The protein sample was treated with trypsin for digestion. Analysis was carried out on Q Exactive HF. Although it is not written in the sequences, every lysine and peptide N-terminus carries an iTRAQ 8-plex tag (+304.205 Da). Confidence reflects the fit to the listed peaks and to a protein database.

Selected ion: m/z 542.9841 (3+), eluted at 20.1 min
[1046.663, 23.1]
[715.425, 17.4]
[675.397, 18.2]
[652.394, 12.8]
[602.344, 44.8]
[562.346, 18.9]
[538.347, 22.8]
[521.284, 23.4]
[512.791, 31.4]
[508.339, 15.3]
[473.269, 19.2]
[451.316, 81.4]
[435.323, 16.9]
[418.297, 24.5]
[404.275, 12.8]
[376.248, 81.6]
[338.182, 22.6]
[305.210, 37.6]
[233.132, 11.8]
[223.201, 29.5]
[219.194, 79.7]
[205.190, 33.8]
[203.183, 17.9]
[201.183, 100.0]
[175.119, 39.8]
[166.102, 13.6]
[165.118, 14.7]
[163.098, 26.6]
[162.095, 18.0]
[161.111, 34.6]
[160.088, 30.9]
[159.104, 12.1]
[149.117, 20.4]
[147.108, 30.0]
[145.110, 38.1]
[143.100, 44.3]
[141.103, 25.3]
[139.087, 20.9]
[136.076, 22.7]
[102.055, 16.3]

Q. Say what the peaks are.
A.
b1 376.248
y1 451.316
b3 602.344
intact tag 305.210
y2 538.347
b4 715.425
E immonium 102.055
y3 652.394

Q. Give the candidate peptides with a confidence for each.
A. APEIM(+15.99)LNSK, probability 0.99

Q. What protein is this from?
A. Mitogen-activated protein kinase (A0A3Q1GLJ1), residues 225 to 233 (shared; other genes: 3).

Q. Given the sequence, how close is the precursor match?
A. Theoretical m/z = 542.9830, thus error = +2.0 ppm.